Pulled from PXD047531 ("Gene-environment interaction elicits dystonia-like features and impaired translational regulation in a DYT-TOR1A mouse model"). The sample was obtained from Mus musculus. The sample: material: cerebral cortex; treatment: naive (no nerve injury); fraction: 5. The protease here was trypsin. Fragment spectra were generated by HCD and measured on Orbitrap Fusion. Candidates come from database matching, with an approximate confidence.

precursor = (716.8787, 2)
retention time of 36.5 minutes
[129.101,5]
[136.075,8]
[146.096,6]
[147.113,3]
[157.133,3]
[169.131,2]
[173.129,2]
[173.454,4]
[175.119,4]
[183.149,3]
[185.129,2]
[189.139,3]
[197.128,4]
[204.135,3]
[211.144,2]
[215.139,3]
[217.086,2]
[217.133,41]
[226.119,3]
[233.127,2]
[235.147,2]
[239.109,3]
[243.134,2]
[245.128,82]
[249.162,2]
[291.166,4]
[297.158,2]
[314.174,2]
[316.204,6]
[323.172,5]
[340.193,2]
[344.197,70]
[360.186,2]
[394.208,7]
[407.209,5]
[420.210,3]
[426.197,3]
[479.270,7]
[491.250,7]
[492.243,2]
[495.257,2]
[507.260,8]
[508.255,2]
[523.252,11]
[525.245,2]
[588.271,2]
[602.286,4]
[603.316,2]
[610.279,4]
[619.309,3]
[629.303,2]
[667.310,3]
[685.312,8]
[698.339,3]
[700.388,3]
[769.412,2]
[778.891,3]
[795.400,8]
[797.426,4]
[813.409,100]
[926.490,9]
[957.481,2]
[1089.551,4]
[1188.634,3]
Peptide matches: {"(+26.02)-FAVYLPPQAESGK": 0.85}
Theoretical neutral mass: 1431.7398 Da
Precursor mass error: +2.1 ppm
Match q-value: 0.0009
Source protein: S-formylglutathione hydrolase (Esd, Q9R0P3)
Species: Mus musculus
What each peak is: 129.101 y1-H2O, 136.075 imm. Y, 146.096 a1, 147.113 y1, 183.149 internal LP-CO, 204.135 y2, 211.144 internal LP, 217.133 a2, 226.119 internal PQ, 245.128 b2, 291.166 y3, 297.158 internal PQA, 316.204 a3, 323.172 internal PPQ, 344.197 b3, 394.208 internal PPQA, 407.209 y8++, 420.210 y4, 426.197 internal PQAE, 491.250 y5, 507.260 b4, 523.252 internal PPQAE, 602.286 y6-NH3, 619.309 y6, 698.339 y7-H2O, 795.400 y8-H2O, 813.409 y8, 926.490 y9, 1089.551 y10, 1188.634 y11